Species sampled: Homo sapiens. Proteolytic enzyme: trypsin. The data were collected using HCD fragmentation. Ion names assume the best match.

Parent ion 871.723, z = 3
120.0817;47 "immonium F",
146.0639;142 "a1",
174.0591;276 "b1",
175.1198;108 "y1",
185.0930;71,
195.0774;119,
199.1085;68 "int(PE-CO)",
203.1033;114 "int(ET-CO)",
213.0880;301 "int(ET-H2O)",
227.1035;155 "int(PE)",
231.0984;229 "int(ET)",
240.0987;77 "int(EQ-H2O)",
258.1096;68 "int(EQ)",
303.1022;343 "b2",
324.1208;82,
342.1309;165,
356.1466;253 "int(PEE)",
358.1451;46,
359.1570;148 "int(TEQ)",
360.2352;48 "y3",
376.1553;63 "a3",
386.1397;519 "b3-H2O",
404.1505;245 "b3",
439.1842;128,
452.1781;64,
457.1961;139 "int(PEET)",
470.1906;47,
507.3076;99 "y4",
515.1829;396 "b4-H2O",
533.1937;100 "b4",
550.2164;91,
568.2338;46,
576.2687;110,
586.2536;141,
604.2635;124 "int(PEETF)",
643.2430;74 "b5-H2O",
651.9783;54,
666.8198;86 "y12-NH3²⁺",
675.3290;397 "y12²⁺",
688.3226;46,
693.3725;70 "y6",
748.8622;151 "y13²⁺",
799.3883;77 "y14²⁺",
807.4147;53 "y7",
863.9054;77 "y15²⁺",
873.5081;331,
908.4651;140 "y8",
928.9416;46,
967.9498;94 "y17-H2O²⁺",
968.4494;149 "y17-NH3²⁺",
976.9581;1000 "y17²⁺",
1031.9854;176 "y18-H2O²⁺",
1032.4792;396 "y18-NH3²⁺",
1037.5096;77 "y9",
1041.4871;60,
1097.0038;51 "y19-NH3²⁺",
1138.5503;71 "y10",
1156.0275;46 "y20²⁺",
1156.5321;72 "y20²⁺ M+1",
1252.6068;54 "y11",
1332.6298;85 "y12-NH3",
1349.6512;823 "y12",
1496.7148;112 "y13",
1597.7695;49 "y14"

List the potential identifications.
(ac)-METEQPEETFPNTETNGEFGKR
Reliability: almost certain

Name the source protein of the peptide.
Heterogeneous nuclear ribonucleoprotein K (HNRNPK, P61978), residues 1 to 22.